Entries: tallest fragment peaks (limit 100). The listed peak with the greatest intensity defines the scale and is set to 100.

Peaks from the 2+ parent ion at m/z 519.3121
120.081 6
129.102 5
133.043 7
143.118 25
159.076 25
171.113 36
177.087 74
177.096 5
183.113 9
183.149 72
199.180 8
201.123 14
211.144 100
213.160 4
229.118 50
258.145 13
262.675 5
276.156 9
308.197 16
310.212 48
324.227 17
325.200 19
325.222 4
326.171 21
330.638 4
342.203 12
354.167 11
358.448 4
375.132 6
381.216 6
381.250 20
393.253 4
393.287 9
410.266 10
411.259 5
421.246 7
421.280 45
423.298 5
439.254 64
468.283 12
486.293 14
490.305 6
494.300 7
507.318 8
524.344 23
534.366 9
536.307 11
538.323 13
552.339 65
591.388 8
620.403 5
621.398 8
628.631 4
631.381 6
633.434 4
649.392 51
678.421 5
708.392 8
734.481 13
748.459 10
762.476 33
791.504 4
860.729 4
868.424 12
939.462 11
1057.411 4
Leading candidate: IDLPLPIVAS [probable]
Formula: C49H84N10O14
Theoretical neutral mass: 1036.6168 Da
Precursor mass error: -6.9 ppm
Share of listed intensity explained: 59%
Measured neutral mass: 1036.610 Da
Annotation: y2-18 at 159.076, y2 at 177.087, a2 at 201.123, b2 at 229.118, y3-18 at 258.145, y3 at 276.156, internal PLP at 308.197, internal PIV at 310.212, internal LPL at 324.227, internal DLP at 326.171, b3 at 342.203, internal PIVA at 381.250, a4 at 411.259, b4-18 at 421.246, internal LPLP at 421.280, internal LPIV at 423.298, b4 at 439.254, y5-18 at 468.283, y5 at 486.293, a5 at 524.344, b5 at 552.339, internal PLPIVA at 591.388, a6 at 621.398, b6-18 at 631.381, b6 at 649.392, y7-18 at 678.421, a7 at 734.481, b7 at 762.476, y8-18 at 791.504

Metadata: Protein digestion was performed with trypsin. Measured on Orbitrap Exploris 480 (HCD).